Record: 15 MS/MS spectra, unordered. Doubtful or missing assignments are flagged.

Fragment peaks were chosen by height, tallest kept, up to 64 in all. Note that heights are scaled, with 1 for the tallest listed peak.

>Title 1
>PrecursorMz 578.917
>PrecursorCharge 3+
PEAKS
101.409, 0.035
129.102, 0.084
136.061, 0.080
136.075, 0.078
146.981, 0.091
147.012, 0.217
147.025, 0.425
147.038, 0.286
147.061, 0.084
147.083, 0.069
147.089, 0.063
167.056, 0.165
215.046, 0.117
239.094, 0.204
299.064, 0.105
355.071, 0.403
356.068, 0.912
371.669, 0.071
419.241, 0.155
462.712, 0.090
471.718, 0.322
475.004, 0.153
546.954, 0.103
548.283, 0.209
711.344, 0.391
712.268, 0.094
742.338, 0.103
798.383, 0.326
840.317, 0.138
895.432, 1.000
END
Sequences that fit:
#1 S[Phospho]KSDVDQPSYEFPR (confidence 0.45)
#2 SKS[Phospho]DVDQPSYEFPR (confidence 0.40)
The fragments leave the site open.
Assigned peaks (top candidate):
895.43,y7
711.34,y5
798.38,y6
548.28,y4
419.24,y3
840.32,b7
742.34,b7-98
136.08,Y immonium
371.67,b7-98^2

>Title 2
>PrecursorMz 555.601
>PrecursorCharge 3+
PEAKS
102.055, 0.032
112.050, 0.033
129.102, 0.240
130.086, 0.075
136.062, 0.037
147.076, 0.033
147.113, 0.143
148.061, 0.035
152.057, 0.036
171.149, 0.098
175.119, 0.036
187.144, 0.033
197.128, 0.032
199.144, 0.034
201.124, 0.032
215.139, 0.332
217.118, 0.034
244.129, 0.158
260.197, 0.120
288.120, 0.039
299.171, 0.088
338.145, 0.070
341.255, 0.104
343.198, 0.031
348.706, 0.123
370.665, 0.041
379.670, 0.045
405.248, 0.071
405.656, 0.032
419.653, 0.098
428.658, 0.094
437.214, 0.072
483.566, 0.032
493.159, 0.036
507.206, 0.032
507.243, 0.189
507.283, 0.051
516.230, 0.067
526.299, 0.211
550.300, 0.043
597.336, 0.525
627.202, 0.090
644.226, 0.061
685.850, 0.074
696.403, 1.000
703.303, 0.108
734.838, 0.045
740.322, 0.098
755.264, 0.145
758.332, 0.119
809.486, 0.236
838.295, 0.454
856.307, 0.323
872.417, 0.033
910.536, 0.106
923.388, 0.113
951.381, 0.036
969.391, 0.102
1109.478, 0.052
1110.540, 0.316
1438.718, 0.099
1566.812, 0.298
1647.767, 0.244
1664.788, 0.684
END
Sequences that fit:
#1 KDS[Phospho]SEQTIVAHEIK (confidence 0.55)
#2 KDSS[Phospho]EQTIVAHEIK (confidence 0.45)
The fragments leave the site open.
Assigned peaks (top candidate):
696.40,y6
1664.79,parent
597.34,y5
838.30,b7-18
215.14,TI internal
856.31,b7
129.10,y1-18
809.49,y7
526.30,y4
244.13,b2
755.26,b6
147.11,y1
348.71,y6^2
260.20,y2
758.33,b7-98
703.30,b12^2
910.54,y8
969.39,b8
1438.72,y13-98
419.65,b7-18^2
428.66,b7^2
627.20,b5
299.17,y5^2
130.09,y1-17
437.21,VAHE internal
405.25,y7^2
338.15,AHE internal
379.67,b7-98^2
951.38,b8-18
187.14,TI-28 internal
102.06,E immonium
197.13,TI-18 internal
343.20,QTI internal

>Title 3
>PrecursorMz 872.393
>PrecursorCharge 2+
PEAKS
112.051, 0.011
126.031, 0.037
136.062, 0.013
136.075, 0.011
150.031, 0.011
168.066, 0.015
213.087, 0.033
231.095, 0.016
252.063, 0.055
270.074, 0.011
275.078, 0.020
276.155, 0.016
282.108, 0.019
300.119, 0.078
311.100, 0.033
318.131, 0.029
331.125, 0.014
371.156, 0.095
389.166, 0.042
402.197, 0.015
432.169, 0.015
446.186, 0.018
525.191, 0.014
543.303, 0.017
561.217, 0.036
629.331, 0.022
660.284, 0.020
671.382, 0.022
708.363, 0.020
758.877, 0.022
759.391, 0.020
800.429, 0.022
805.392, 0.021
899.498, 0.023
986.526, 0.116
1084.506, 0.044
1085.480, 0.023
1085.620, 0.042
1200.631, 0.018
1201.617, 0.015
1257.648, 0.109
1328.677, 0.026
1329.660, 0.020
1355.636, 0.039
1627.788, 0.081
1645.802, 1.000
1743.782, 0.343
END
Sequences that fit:
#1 [Acetyl]-STSAGDVSVEIRGS[Phospho]EK (confidence 0.99)
Matched intensity: 46%
Assigned peaks:
1743.78,parent
986.53,y9-98
1257.65,y12-98
371.16,b4-18
300.12,b3-18
1084.51,y9
389.17,b4
1355.64,y12
561.22,b6
213.09,b2-18
318.13,b3
1328.68,y13-98
899.50,y8-98
758.88,y15-98^2
671.38,y6-98
800.43,y7-98
629.33,y12-98^2
660.28,b7
708.36,y14-98^2
446.19,b5
1200.63,y11-98
543.30,y10-98^2
231.10,b2
276.16,y2
402.20,y4-98
331.13,SAGD internal

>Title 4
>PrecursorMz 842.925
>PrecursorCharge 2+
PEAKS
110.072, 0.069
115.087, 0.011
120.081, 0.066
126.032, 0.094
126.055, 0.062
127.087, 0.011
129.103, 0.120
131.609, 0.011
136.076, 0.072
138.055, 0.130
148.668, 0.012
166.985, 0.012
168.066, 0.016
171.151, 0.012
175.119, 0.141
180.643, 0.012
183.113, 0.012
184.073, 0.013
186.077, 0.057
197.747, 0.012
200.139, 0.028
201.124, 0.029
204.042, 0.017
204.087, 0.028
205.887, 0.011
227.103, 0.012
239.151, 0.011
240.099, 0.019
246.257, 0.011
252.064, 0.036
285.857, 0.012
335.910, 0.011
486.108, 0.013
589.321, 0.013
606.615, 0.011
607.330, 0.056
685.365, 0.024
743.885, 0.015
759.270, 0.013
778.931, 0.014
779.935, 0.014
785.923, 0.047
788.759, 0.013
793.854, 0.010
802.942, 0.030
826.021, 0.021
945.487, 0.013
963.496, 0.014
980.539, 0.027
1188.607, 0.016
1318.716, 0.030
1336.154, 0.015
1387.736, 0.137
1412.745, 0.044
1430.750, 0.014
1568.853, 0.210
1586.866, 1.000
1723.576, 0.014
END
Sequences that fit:
#1 KAS[Phospho]ILEGLADEFRR (confidence 0.90)
Matched intensity: 20%
Assigned peaks:
175.12,y1
1387.74,y12-98
120.08,F immonium
607.33,y4
1412.75,b13-98
1318.72,y11
200.14,b2
980.54,b10-98
1188.61,y10-17
963.50,b9
945.49,b9-18
589.32,y4-18
183.11,b2-17

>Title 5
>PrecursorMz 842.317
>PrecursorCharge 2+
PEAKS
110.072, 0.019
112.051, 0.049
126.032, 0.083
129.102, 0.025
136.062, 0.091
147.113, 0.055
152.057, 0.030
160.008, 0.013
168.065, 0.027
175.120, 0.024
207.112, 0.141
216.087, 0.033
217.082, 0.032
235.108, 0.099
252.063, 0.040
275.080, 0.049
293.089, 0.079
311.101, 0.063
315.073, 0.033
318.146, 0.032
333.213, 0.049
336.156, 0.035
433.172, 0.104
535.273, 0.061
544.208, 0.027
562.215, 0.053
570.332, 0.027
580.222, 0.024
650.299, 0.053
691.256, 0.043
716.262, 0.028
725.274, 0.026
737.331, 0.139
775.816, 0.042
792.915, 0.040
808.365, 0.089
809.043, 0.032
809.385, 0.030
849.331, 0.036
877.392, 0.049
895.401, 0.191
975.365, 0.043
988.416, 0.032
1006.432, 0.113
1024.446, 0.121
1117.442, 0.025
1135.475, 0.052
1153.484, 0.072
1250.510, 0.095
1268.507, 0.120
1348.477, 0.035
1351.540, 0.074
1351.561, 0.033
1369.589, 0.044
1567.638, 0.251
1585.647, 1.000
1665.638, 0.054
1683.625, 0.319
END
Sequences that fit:
#1 SFT[Phospho]DEESASDSDSVK (confidence 0.70)
#2 SFTDEES[Phospho]ASDSDSVK (confidence 0.25)
The fragments leave the site open.
Assigned peaks (top candidate):
1683.63,parent
895.40,y9
207.11,a2
737.33,y7
1024.45,y10
1268.51,y12
1006.43,y10-18
433.17,b4-98
235.11,b2
1250.51,y12-18
808.37,y8
1351.54,y13-98
1153.48,y11
535.27,y5
147.11,y1
650.30,y6
562.22,b5-98
1135.48,y11-18
333.21,y3
877.39,y9-18
691.26,b6-98
849.33,b8-98
318.15,b3-98
217.08,ES internal
716.26,y13-18^2
725.27,y13^2
129.10,y1-18

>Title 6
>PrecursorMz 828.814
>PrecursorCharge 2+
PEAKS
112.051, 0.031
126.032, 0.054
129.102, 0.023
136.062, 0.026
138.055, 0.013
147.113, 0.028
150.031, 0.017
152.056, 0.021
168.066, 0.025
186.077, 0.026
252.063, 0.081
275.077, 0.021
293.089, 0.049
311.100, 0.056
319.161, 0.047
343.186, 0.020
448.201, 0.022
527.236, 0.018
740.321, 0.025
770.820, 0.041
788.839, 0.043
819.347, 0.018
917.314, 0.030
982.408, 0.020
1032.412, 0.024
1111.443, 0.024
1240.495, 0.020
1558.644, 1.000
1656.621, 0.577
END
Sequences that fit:
#1 RWS[Phospho]DYEYEEGDK (confidence 0.90)
Matched intensity: 36%
Assigned peaks:
1656.62,parent
319.16,y3
917.31,b6
147.11,y1
1032.41,y8
1111.44,b8-98
129.10,y1-18
448.20,y4
343.19,b2
982.41,b7-98
1240.50,b9-98
527.24,b4-98
819.35,b6-98

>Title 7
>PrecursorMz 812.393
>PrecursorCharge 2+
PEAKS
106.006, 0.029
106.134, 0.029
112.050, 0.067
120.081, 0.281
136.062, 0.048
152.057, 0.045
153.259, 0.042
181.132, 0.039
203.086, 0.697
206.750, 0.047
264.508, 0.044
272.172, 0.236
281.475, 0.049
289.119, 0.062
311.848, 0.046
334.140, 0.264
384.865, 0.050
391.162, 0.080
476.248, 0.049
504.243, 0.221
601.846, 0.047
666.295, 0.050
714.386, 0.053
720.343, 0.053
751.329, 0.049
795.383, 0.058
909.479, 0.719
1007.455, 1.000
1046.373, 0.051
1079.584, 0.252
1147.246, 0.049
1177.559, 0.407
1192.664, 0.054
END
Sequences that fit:
#1 EAFVGLPDVSLGS[Phospho]PR (confidence 0.75)
#2 EAFVGLPDVS[Phospho]LGSPR (confidence 0.15)
The fragments leave the site open.
Assigned peaks (top candidate):
1007.46,y9
909.48,y9-98
1177.56,y11
120.08,F immonium
1079.58,y11-98
272.17,y2
504.24,b5
795.38,y7
714.39,b7
476.25,a5

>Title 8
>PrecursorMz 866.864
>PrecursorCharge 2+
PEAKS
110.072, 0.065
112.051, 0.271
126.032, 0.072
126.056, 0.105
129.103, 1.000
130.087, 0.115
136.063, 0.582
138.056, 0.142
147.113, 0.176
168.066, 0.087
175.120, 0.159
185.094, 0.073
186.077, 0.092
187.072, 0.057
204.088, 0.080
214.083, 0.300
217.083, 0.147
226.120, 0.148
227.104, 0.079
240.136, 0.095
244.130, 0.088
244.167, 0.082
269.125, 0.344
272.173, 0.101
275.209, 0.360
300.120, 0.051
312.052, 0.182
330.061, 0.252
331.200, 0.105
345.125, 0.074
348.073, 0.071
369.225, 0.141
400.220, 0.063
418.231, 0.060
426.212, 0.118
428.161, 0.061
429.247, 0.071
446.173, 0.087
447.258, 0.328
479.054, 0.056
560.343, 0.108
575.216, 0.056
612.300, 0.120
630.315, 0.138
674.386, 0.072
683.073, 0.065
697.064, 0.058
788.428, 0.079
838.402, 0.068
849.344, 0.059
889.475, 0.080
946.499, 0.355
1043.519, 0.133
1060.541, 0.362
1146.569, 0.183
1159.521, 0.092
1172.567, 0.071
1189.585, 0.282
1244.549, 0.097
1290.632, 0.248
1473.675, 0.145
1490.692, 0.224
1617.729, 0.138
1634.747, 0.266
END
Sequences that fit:
#1 SGS[Phospho]MTENGTNNIGDKK (confidence 0.75)
#2 S[Phospho]GSMTENGTNNIGDKK (confidence 0.25)
The fragments leave the site open.
Assigned peaks (top candidate):
129.10,y1-18
1060.54,y10
275.21,y2
946.50,y9
447.26,y4
214.08,b3-98
1189.59,y11
1290.63,y12
1490.69,y14-98
147.11,y1
1043.52,y10-17
130.09,y1-17
560.34,y5
446.17,b5-98
889.48,y8
788.43,y7
345.13,b4-98
674.39,y6
429.25,y4-18
1172.57,y11-17
575.22,b6-98

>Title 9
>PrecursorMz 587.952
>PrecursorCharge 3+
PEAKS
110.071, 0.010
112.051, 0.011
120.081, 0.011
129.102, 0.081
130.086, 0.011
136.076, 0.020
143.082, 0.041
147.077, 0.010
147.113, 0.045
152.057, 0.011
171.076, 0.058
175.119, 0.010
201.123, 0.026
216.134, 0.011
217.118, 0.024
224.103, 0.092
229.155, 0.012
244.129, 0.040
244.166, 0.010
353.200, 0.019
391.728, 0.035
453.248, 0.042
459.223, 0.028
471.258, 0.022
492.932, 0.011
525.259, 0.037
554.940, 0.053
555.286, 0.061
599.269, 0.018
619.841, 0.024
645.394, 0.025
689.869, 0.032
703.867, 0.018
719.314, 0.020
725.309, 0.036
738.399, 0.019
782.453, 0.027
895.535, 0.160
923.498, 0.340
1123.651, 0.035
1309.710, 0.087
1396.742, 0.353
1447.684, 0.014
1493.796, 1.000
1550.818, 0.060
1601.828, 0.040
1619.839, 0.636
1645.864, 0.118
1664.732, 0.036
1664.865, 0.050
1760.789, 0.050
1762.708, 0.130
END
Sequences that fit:
#1 STPS[Phospho]ADLDIHKEIQK (confidence 0.75)
#2 ST[Phospho]PSADLDIHKEIQK (confidence 0.10)
#3 S[Phospho]TPSADLDIHKEIQK (confidence 0.10)
The fragments leave the site open.
Assigned peaks (top candidate):
895.54,y7
1309.71,y11
129.10,y1-18
171.08,b2-18
147.11,y1
525.26,y13^3
1123.65,y9
391.73,y6^2
689.87,y12-98^2
782.45,y6
645.39,y5
619.84,y10^2
738.40,y13-98^2
130.09,y1-17
110.07,H immonium

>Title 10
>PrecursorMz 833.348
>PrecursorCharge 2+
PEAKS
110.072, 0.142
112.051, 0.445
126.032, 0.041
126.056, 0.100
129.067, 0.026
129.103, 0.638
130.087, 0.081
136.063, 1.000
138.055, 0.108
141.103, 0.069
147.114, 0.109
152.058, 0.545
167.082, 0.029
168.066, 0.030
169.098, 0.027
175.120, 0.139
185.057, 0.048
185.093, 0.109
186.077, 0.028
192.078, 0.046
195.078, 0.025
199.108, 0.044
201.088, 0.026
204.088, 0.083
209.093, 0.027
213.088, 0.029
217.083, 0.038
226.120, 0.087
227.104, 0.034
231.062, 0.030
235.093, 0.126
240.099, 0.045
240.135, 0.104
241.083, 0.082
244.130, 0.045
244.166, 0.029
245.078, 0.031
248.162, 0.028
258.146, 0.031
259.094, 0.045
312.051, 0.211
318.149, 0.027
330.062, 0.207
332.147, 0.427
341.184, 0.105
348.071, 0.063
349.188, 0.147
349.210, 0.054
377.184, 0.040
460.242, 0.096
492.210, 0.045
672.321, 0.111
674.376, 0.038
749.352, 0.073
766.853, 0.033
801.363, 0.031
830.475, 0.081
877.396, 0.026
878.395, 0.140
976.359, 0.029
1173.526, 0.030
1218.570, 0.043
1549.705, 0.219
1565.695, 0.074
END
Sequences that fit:
#1 EPS[Phospho]VDKEEPDKPSE (confidence 0.90)
Matched intensity: 14%
Assigned peaks:
332.15,y3
235.09,y2
672.32,y6
460.24,y4
199.11,a2
217.08,y2-18
227.10,b2
801.36,y7
1173.53,y10
976.36,b8-18
209.09,b2-18

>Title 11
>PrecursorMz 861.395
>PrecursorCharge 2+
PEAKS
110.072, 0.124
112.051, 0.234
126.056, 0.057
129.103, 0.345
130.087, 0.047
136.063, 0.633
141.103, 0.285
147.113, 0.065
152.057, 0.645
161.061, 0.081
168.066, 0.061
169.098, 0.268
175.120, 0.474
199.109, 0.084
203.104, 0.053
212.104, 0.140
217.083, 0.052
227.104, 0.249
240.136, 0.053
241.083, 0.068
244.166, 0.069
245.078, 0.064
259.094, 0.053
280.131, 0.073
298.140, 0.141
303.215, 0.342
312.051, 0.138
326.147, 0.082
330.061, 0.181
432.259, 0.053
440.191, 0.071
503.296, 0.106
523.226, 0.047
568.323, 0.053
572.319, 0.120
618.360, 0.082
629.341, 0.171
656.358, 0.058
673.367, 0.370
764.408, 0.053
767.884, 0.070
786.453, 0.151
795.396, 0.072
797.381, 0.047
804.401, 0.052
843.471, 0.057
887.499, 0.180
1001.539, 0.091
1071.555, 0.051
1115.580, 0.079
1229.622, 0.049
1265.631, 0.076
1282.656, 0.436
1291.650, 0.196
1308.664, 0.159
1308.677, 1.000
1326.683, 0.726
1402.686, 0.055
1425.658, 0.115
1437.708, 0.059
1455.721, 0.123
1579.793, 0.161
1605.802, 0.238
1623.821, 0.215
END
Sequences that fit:
#1 APEPNNNTITS[Phospho]AEKR (confidence 0.98)
Matched intensity: 35%
Assigned peaks:
1326.68,y12-98
175.12,y1
673.37,y6-98
303.22,y2
141.10,a2
169.10,b2
887.50,y8-98
786.45,y7-98
298.14,b3
1455.72,y13-98
572.32,y5-98
503.30,y4
1001.54,y9-98
326.15,PNN internal
1115.58,y10-98
280.13,b3-18
440.19,PNNN internal
432.26,y3
1229.62,y11-98

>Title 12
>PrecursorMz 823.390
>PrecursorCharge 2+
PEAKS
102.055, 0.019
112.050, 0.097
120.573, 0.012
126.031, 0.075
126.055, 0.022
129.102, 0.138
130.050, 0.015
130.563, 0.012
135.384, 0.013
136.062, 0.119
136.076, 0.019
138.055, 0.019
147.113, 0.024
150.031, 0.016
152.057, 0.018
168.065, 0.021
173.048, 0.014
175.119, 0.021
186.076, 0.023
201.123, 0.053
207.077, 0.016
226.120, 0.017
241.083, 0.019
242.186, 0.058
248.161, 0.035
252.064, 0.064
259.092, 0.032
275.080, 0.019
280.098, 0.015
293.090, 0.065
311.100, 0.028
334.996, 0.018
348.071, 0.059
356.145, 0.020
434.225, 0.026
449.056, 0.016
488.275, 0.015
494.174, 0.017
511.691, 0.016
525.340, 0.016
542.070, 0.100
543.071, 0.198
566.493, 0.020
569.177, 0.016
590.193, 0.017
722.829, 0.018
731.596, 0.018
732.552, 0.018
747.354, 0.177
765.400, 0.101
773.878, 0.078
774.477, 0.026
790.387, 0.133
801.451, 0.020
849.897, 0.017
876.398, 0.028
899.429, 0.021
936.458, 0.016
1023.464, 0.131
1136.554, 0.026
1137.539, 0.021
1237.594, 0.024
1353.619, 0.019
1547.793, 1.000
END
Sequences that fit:
#1 KLS[Phospho]TIFEPSEGETK (confidence 0.95)
Matched intensity: 21%
Assigned peaks:
747.35,y7
129.10,y1-18
1023.46,y9
242.19,b2
248.16,y2
876.40,y8
434.23,y4
1136.55,y10
147.11,y1
1237.59,y11
899.43,b7
801.45,b7-98
102.06,E immonium
525.34,b5-98

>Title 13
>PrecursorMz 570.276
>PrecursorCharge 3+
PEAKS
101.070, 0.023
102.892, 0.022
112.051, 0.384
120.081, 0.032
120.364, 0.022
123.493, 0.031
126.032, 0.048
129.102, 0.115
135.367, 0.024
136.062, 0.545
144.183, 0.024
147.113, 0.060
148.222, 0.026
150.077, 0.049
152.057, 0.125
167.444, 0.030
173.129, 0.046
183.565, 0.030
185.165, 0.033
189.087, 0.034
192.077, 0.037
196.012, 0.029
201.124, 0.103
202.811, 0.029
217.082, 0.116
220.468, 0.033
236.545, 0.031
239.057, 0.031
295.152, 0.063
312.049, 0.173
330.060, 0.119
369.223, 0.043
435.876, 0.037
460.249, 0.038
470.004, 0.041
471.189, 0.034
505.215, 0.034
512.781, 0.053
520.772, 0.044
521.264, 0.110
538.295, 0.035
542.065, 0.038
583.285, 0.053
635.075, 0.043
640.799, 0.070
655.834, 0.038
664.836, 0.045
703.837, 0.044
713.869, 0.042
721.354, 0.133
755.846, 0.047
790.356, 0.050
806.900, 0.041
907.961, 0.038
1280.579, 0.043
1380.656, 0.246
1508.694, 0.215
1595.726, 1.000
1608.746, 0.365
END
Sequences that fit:
#1 ISEVDSDNKFNQQGK (confidence 0.99)
Matched intensity: 35%
Assigned peaks:
1595.73,y14
1508.69,y13
721.35,y6
129.10,y1-18
201.12,b2
640.80,y11^2
147.11,y1
583.29,y10^2
173.13,a2
1280.58,y11
460.25,y4
120.08,F immonium
101.07,Q immonium

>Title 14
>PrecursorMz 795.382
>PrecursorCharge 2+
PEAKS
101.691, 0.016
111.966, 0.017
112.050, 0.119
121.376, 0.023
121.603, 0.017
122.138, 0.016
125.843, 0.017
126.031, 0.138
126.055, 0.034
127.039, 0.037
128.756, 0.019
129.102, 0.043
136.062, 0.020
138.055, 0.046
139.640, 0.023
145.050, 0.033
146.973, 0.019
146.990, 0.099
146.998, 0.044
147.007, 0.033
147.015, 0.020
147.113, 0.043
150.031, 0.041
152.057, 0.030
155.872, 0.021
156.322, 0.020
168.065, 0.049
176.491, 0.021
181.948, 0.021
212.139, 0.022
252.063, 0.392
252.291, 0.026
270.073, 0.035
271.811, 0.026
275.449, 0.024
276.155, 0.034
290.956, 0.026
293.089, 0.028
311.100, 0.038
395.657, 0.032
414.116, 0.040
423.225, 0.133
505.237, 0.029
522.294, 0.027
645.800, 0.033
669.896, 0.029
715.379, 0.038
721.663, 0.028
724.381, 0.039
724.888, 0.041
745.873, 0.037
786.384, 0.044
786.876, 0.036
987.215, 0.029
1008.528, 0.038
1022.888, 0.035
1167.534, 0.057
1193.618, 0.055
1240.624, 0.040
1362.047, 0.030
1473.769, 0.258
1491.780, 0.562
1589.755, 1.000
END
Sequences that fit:
#1 KT[Phospho]SANSVNSVVFEK (confidence 0.50)
#2 KTS[Phospho]ANSVNSVVFEK (confidence 0.35)
The fragments leave the site open.
Assigned peaks (top candidate):
1589.76,parent
423.23,y3
1167.53,b11
1193.62,y11
786.38,parent-18^2
129.10,y1-18
147.11,y1
1008.53,y9
786.88,parent-17^2
276.16,y2
293.09,b2-17
522.29,y4
212.14,b2-98

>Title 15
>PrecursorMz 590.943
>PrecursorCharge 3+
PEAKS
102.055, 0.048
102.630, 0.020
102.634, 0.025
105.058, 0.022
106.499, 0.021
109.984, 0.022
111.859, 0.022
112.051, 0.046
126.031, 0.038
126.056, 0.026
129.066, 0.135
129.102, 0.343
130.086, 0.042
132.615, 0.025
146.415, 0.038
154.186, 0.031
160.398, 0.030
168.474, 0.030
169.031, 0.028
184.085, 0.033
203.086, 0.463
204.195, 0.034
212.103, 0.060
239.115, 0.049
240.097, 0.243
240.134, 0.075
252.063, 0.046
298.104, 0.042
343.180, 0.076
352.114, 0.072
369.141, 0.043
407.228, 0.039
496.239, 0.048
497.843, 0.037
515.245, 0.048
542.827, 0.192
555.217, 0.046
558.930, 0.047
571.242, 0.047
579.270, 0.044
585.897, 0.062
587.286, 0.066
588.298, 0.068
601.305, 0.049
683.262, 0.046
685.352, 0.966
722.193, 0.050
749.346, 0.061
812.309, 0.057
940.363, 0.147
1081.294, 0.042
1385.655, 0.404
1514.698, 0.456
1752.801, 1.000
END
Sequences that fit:
#1 QQEGEEEQKPPSQEK (confidence 0.90)
Matched intensity: 50%
Assigned peaks:
685.35,y6
1514.70,y13
1385.66,y12
129.10,y1-18
240.10,b2-17
940.36,b8-18
343.18,y6^2
588.30,y5
749.35,y13-17^2
812.31,b7-18
239.12,b2-18
102.06,E immonium
515.25,EEQK internal
683.26,b6-18
369.14,b3-17
130.09,y1-17
407.23,y7^2

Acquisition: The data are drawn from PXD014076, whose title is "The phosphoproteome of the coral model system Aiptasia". Organism(s): Exaiptasia diaphana. Phosphoproteomics of the sea anemone Aiptasia comparing aposymbiotic (symbiont-free) and symbiotic anemones. Urea lysis, FASP trypsin/Lys-C digestion, high pH reversed-phase fractionation, TiO2 phosphopeptide enrichment, nanoLC on C18 with Q Exactive HF (DDA) or Orbitrap Fusion Lumos (DIA). Digestion protease: trypsin. Fragment m/z values are singly charged equivalents where a charge could be assigned, and as recorded otherwise.